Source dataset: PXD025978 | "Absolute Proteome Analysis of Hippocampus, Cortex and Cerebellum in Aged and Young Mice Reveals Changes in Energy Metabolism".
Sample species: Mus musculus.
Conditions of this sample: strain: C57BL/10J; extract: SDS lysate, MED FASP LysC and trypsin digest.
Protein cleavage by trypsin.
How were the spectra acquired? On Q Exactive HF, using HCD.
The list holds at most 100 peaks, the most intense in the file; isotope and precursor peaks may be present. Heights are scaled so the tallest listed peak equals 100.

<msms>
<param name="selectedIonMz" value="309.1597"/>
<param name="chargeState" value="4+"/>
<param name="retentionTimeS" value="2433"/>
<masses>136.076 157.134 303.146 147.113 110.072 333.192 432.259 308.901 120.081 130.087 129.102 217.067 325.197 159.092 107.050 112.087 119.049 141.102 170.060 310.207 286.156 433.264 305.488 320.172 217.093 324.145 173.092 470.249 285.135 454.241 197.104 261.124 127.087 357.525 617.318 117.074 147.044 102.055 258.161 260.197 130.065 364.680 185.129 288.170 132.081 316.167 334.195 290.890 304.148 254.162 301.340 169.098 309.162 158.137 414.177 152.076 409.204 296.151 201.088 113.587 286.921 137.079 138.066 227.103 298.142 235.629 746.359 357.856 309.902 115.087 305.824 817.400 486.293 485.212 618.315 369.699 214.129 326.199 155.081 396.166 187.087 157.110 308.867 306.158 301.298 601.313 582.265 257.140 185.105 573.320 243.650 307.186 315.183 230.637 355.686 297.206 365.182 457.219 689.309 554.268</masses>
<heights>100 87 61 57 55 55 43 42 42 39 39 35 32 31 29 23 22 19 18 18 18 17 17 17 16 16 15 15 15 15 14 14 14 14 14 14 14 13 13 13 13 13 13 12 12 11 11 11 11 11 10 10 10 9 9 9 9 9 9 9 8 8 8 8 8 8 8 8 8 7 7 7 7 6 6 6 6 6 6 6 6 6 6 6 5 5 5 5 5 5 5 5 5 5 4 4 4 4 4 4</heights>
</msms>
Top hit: YRPAEFHWK
How sure: very high
Chemical formula: C60H80N16O13; Calculated mass: 1232.6091 Da; Protein match: Calsyntenin-1 (Clstn1, Q9EPL2); Protein positions: 441-449; Organism: Mus musculus; Precursor neutral mass: 1232.610 Da; Order not shown by the fragments: none
Ion assignments: {"147.11": "y1", "333.19": "y2", "470.25": "y3", "235.63": "y3++", "617.32": "y4", "746.36": "y5", "817.40": "y6", "409.20": "y6++", "305.49": "y7+++", "357.53": "y8+++", "320.17": "b2", "129.10": "y1-H2O", "130.09": "y1-NH3", "315.18": "y2-H2O", "316.17": "y2-NH3", "364.68": "y5-H2O++", "303.15": "b2-NH3", "152.08": "b2-NH3++", "309.16": "p++++", "298.14": "int PAE", "325.20": "int RPA", "396.17": "int EFH-H2O", "414.18": "int EFH", "454.24": "int RPAE", "485.21": "int AEFH", "582.27": "int PAEFH", "102.06": "E immonium", "110.07": "H immonium", "112.09": "R-NH3 immonium", "120.08": "F immonium", "136.08": "Y immonium", "159.09": "W immonium", "137.08": "Y immonium isotope", "304.15": "b2-NH3 isotope", "305.82": "y7+++ isotope", "306.16": "y7+++ 2nd isotope", "326.20": "int RPA isotope", "334.20": "y2 isotope", "357.86": "y8+++ isotope", "365.18": "y5-H2O++ isotope"}